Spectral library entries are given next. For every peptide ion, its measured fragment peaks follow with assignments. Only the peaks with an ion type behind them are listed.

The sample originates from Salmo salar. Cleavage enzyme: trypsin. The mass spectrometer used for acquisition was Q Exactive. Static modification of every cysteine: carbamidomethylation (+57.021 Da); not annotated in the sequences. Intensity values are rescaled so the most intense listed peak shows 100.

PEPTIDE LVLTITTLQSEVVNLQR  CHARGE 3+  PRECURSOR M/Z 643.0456
175.119 34 y1
185.165 75 a2
213.159 44 b2
242.149 8 LQ internal
286.150 8 y2-NH3
303.176 21 y2
409.280 24 b4-H2O
416.259 14 y3
522.364 17 b5-H2O
530.306 63 y4
629.372 100 y5
728.438 57 y6
857.485 27 y7
944.516 72 y8
1054.567 6 y9-H2O
1055.550 21 y9-NH3
1072.575 32 y9
Estimated probability: 99%

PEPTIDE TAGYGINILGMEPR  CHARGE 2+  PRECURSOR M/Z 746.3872
173.092 32 b2
175.119 53 y1
230.114 30 b3
272.171 80 y2
278.113 12 GYG internal
432.187 11 b5-H2O
545.274 7 b6-H2O
589.276 57 y5
702.359 78 y6
815.440 20 y7
929.482 100 y8
1042.568 21 y9
1099.596 73 y10
1319.679 27 y12
Estimated probability: 99%

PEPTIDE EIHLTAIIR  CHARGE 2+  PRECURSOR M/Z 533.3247
175.119 44 y1
215.139 25 a2
223.155 28 IH-CO internal
251.150 31 IH internal
271.177 16 y2-NH3
288.203 41 y2
362.182 41 b3-H2O
380.193 28 b3
412.260 36 y7++
472.323 15 y4
573.372 100 y5
647.351 6 b6-H2O
668.441 5 y6-H2O
686.455 88 y6
823.516 23 y7
Estimated probability: 99%

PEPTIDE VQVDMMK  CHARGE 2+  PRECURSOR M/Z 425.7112
211.107 63 b2-NH3
228.134 51 b2
278.153 71 y2
346.142 53 VDM internal
409.192 72 y3
524.216 54 y4
623.289 100 y5
733.333 26 y6-H2O
734.321 83 y6-NH3
751.345 38 y6
Estimated probability: 99%

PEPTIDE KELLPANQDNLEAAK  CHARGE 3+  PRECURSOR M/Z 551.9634
169.097 12 PA internal
200.139 7 y2-H2O
218.149 19 y2
230.077 8 DN internal
240.134 12 b2-H2O
243.133 12 EL internal
258.144 26 b2
283.139 16 PAN internal
289.186 29 y3
314.171 3 LEA internal
353.217 12 b3-H2O
371.229 25 b3
400.218 11 y4-H2O
418.227 20 y4
428.210 6 NLEA internal
456.317 11 a4
466.301 13 b4-H2O
484.312 100 b4
526.224 9 PANQD internal
531.316 12 y5
577.275 6 y11-NH3++
585.792 5 y11++
624.404 6 a6
645.355 21 y6
652.402 23 b6
760.381 33 y7
766.445 4 b7
871.414 10 y8-NH3
888.434 6 y8
985.453 5 y9-NH3
1002.484 7 y9
1056.490 2 y10-NH3
Estimated probability: 99%

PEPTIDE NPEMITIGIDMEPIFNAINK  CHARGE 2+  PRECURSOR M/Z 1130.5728
183.149 10 PI-CO internal
195.076 33 b2-NH3
211.143 10 PI internal
212.103 92 b2
227.102 37 PE internal
261.155 28 y2
323.134 20 b3-H2O
324.117 48 b3-NH3
333.155 16 FNA internal
341.145 100 b3
358.143 50 PEM internal
444.189 14 a4
445.276 17 y4
455.159 41 b4-NH3
471.226 21 PEMI internal
472.185 92 b4
543.292 37 PIFNA internal
559.320 25 y5
568.242 31 b5-NH3
585.269 34 b5
656.375 15 PIFNAI internal
668.305 75 b6-H2O
686.315 23 b6
706.387 41 y6
781.388 15 b7-H2O
838.409 7 b8-H2O
856.422 6 b8
899.497 15 y8-NH3
916.524 83 y8
1027.552 5 y9-H2O
1045.565 9 y9
1159.578 2 y10-NH3
1176.603 20 y10
1291.634 27 y11
1404.720 9 y12
1405.726 9 y12 M+1
1444.713 7 y13-NH3
1461.742 66 y13
1574.822 14 y14
1675.869 20 y15
1788.939 6 y16
Estimated probability: 99%